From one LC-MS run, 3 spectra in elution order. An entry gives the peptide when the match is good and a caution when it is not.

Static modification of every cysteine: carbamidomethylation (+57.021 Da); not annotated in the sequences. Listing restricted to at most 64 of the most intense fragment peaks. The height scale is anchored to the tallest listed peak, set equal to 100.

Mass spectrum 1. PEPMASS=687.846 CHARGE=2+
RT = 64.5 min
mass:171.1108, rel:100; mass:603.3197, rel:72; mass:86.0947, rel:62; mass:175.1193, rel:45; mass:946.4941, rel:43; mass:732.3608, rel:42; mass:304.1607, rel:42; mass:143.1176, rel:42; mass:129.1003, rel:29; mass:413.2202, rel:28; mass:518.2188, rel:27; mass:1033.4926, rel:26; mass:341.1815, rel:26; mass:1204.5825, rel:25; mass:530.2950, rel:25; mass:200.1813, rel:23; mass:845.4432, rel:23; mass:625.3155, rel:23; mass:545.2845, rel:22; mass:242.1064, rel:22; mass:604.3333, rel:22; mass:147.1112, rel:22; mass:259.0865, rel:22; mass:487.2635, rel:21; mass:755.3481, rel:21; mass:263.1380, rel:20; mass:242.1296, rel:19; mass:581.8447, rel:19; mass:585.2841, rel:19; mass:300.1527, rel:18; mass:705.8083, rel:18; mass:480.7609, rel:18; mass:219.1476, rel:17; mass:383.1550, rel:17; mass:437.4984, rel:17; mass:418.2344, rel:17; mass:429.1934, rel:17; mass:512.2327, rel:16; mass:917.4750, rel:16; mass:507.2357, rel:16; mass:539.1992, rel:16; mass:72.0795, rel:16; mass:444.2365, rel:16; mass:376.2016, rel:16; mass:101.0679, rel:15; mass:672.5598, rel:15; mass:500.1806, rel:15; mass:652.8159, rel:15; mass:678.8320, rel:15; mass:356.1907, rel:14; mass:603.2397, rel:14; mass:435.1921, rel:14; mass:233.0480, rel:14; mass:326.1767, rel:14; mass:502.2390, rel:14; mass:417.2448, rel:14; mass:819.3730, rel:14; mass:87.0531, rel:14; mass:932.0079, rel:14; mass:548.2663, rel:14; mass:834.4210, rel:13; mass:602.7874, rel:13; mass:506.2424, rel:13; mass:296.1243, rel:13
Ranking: unassigned

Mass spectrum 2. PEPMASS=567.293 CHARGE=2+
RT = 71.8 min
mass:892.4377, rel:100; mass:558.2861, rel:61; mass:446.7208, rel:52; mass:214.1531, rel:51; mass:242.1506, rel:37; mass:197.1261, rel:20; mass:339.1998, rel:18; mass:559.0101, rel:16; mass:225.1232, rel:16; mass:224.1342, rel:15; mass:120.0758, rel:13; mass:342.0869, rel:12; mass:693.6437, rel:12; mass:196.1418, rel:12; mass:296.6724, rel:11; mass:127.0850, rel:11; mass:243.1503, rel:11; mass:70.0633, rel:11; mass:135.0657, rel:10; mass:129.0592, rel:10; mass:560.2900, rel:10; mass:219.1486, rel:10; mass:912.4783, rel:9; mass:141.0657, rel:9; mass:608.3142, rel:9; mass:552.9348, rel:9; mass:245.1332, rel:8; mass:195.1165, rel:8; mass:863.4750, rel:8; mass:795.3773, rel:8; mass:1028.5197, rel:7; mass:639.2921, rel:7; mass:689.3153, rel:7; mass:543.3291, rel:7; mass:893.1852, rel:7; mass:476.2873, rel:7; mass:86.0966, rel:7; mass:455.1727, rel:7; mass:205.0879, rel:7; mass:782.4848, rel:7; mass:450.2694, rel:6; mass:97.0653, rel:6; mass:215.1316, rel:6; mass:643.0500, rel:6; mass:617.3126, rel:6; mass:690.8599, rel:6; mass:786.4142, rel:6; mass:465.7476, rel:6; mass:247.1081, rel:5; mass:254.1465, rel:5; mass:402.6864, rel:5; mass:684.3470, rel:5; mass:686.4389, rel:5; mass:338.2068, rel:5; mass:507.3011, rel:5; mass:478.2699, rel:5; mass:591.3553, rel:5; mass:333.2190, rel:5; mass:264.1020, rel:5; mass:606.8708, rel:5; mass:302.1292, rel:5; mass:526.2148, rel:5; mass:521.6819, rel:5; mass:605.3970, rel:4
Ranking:
1) QLPGVLALDDA plus a sodium ion in place of a proton (+21.982 Da), site not determined: 90%
Protein: Phosphoglycerate kinase (L484_003013, W9QWX1)
Fragment matches:
mass:892.4377, rel:100, assignment:y9; mass:558.2861, rel:61, assignment:prec-H2O(2+); mass:446.7208, rel:52, assignment:none; mass:214.1531, rel:51, assignment:a2; mass:242.1506, rel:37, assignment:b2; mass:197.1261, rel:20, assignment:none; mass:339.1998, rel:18, assignment:b3; mass:559.0101, rel:16, assignment:none; mass:225.1232, rel:16, assignment:b2-NH3; mass:224.1342, rel:15, assignment:b2-H2O; mass:120.0758, rel:13, assignment:none; mass:342.0869, rel:12, assignment:y3; mass:693.6437, rel:12, assignment:none; mass:196.1418, rel:12, assignment:none; mass:296.6724, rel:11, assignment:none; mass:127.0850, rel:11, assignment:none; mass:243.1503, rel:11, assignment:none; mass:70.0633, rel:11, assignment:Imm-P; mass:135.0657, rel:10, assignment:none; mass:129.0592, rel:10, assignment:none; mass:560.2900, rel:10, assignment:none; mass:219.1486, rel:10, assignment:none; mass:912.4783, rel:9, assignment:b9-NH3; mass:141.0657, rel:9, assignment:none; mass:608.3142, rel:9, assignment:none; mass:552.9348, rel:9, assignment:none; mass:245.1332, rel:8, assignment:none; mass:195.1165, rel:8, assignment:none; mass:863.4750, rel:8, assignment:none; mass:795.3773, rel:8, assignment:y8; mass:1028.5197, rel:7, assignment:none; mass:639.2921, rel:7, assignment:y6; mass:689.3153, rel:7, assignment:none; mass:543.3291, rel:7, assignment:none; mass:893.1852, rel:7, assignment:none; mass:476.2873, rel:7, assignment:none; mass:86.0966, rel:7, assignment:Imm-L/I; mass:455.1727, rel:7, assignment:y4; mass:205.0879, rel:7, assignment:none; mass:782.4848, rel:7, assignment:none; mass:450.2694, rel:6, assignment:none; mass:97.0653, rel:6, assignment:none; mass:215.1316, rel:6, assignment:none; mass:643.0500, rel:6, assignment:none; mass:617.3126, rel:6, assignment:none; mass:690.8599, rel:6, assignment:none; mass:786.4142, rel:6, assignment:none; mass:465.7476, rel:6, assignment:none; mass:247.1081, rel:5, assignment:none; mass:254.1465, rel:5, assignment:internal PGV; mass:402.6864, rel:5, assignment:none; mass:684.3470, rel:5, assignment:none; mass:686.4389, rel:5, assignment:none; mass:338.2068, rel:5, assignment:none; mass:507.3011, rel:5, assignment:none; mass:478.2699, rel:5, assignment:b5-NH3; mass:591.3553, rel:5, assignment:b6-NH3; mass:333.2190, rel:5, assignment:none; mass:264.1020, rel:5, assignment:none; mass:606.8708, rel:5, assignment:none; mass:302.1292, rel:5, assignment:none; mass:526.2148, rel:5, assignment:y5; mass:521.6819, rel:5, assignment:none; mass:605.3970, rel:4, assignment:none

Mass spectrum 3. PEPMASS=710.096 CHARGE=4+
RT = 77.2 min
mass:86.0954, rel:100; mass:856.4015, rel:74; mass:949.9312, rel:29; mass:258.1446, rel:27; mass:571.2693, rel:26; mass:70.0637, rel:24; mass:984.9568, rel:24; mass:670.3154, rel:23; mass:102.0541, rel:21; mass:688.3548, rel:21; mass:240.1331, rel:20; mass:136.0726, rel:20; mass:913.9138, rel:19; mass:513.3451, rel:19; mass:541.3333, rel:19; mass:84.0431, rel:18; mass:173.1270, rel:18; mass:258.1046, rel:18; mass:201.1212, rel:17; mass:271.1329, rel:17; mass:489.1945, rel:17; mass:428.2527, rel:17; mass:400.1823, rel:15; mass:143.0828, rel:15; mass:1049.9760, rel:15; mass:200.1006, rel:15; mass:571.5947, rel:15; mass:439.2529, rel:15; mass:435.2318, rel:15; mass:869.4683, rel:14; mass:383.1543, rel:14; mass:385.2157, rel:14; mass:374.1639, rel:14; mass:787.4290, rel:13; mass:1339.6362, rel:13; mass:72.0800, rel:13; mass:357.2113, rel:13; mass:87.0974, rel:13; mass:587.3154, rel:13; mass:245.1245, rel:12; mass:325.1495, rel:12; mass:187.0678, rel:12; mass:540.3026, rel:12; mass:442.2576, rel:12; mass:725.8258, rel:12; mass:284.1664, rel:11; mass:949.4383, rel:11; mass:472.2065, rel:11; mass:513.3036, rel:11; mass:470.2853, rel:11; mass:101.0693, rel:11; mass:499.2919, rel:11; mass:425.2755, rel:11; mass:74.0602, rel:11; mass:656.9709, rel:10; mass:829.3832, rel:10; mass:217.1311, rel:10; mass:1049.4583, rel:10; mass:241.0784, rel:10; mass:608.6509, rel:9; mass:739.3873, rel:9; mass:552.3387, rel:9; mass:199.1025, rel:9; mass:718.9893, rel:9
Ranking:
1) ISGLVAAQEAADPFEYCDIVTTTTHK: 99%
Formula: C124H193N31O43S | Protein: Serine hydroxymethyltransferase (L484_026837, W9RUJ2) | Residues whose order the peaks leave open: I1-S2, L4-A6, A7-Q8, P13-I19
Fragment matches:
mass:86.0954, rel:100, assignment:Imm-L/I; mass:856.4015, rel:74, assignment:y14(2+); mass:949.9312, rel:29, assignment:none; mass:258.1446, rel:27, assignment:b3; mass:571.2693, rel:26, assignment:y14(3+); mass:70.0637, rel:24, assignment:Imm-P; mass:984.9568, rel:24, assignment:y17(2+); mass:670.3154, rel:23, assignment:none; mass:102.0541, rel:21, assignment:Imm-E; mass:688.3548, rel:21, assignment:y6; mass:240.1331, rel:20, assignment:b3-H2O; mass:136.0726, rel:20, assignment:none; mass:913.9138, rel:19, assignment:y15(2+); mass:513.3451, rel:19, assignment:none; mass:541.3333, rel:19, assignment:b6; mass:84.0431, rel:18, assignment:Imm-E-H2O; mass:173.1270, rel:18, assignment:a2; mass:258.1046, rel:18, assignment:none; mass:201.1212, rel:17, assignment:b2; mass:271.1329, rel:17, assignment:none; mass:489.1945, rel:17, assignment:internal DPFE; mass:428.2527, rel:17, assignment:none; mass:400.1823, rel:15, assignment:internal AAQE; mass:143.0828, rel:15, assignment:internal AA; mass:1049.9760, rel:15, assignment:none; mass:200.1006, rel:15, assignment:internal AQ; mass:571.5947, rel:15, assignment:none; mass:439.2529, rel:15, assignment:none; mass:435.2318, rel:15, assignment:none; mass:869.4683, rel:14, assignment:b9; mass:383.1543, rel:14, assignment:none; mass:385.2157, rel:14, assignment:y3; mass:374.1639, rel:14, assignment:none; mass:787.4290, rel:13, assignment:y7; mass:1339.6362, rel:13, assignment:none; mass:72.0800, rel:13, assignment:Imm-V; mass:357.2113, rel:13, assignment:internal SGLV; mass:87.0974, rel:13, assignment:Imm-L/I+i; mass:587.3154, rel:13, assignment:y5; mass:245.1245, rel:12, assignment:none; mass:325.1495, rel:12, assignment:none; mass:187.0678, rel:12, assignment:none; mass:540.3026, rel:12, assignment:none; mass:442.2576, rel:12, assignment:none; mass:725.8258, rel:12, assignment:y12-NH3(2+); mass:284.1664, rel:11, assignment:y2; mass:949.4383, rel:11, assignment:y16(2+); mass:472.2065, rel:11, assignment:none; mass:513.3036, rel:11, assignment:none; mass:470.2853, rel:11, assignment:none; mass:101.0693, rel:11, assignment:Imm-Q; mass:499.2919, rel:11, assignment:none; mass:425.2755, rel:11, assignment:none; mass:74.0602, rel:11, assignment:y1(2+); mass:656.9709, rel:10, assignment:y17(3+); mass:829.3832, rel:10, assignment:none; mass:217.1311, rel:10, assignment:none; mass:1049.4583, rel:10, assignment:y18(2+); mass:241.0784, rel:10, assignment:none; mass:608.6509, rel:9, assignment:none; mass:739.3873, rel:9, assignment:none; mass:552.3387, rel:9, assignment:none; mass:199.1025, rel:9, assignment:none; mass:718.9893, rel:9, assignment:none

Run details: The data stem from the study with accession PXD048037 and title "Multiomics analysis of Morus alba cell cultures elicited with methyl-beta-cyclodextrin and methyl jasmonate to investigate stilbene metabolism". This sample is of Morus alba origin. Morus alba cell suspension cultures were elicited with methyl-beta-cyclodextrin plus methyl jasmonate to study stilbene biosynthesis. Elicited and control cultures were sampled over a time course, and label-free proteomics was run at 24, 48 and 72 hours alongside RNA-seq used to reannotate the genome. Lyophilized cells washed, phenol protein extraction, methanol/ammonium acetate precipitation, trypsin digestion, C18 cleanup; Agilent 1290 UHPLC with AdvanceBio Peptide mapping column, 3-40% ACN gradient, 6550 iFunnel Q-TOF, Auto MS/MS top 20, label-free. Sample conditions: material: suspension culture cells; extract: total protein, phenol extraction, tryptic digest. Proteolysis was carried out with trypsin. Instrument: 6550 iFunnel Q-TOF LC/MS, CID.